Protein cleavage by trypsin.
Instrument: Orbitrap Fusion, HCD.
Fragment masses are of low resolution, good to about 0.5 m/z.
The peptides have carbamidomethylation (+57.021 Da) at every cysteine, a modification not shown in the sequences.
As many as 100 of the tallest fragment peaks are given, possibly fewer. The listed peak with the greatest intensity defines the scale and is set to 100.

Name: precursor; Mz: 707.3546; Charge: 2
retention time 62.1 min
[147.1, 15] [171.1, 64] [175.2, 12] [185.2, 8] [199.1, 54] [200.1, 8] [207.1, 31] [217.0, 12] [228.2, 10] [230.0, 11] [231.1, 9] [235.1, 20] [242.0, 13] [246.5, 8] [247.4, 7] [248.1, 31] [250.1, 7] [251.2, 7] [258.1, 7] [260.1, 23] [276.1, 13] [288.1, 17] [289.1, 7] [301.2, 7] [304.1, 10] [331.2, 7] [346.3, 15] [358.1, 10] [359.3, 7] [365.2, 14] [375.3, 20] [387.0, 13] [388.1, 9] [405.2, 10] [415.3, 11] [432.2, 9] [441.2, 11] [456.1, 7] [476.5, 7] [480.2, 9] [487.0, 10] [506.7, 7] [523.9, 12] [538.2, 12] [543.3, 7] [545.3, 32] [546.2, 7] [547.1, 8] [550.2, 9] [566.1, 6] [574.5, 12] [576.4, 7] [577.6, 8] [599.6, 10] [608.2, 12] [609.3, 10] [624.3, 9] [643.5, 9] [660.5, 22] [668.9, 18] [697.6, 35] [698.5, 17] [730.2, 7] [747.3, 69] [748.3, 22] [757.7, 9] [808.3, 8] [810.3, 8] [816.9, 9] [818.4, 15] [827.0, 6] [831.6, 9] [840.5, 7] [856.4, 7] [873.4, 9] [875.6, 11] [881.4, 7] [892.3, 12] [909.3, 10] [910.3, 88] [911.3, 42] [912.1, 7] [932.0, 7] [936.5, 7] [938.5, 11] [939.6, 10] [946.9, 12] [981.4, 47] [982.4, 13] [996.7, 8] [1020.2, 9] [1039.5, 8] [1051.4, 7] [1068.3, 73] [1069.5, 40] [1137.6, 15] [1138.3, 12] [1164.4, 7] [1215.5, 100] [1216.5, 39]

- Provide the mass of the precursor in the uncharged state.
  Subtract 1.00728 from the m/z and multiply the result by 2: 1412.695 Da.

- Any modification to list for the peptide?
  No modifications to list.

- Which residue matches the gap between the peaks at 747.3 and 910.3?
  The gap is 163.0, which matches tyrosine (Y), residue mass 163.1.

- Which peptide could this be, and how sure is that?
  VVFSAYSDIQER, 99%

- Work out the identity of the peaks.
  175.2 → y1
304.1 → y2
432.2 → y3
545.3 → y4
747.3 → y6
910.3 → y7
981.4 → y8
1068.3 → y9
1215.5 → y10
608.2 → y10 2+
199.1 → b2
346.3 → b3
730.2 → y6-NH3
1051.4 → y9-NH3
415.3 → b4-H2O
171.1 → a2
405.2 → a4
546.2 → y4 isotope
748.3 → y6 isotope
911.3 → y7 isotope
1069.5 → y9 isotope
1216.5 → y10 isotope

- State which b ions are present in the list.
  b2 and b3.

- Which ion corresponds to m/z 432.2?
  Peak m/z 432.2 -> y3: the last 3 residues (QER), charge 1+.

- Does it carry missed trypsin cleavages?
  Missed sites: 0.

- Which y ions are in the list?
  y1, y2, y3, y4, y6, y7, y8, y9 and y10.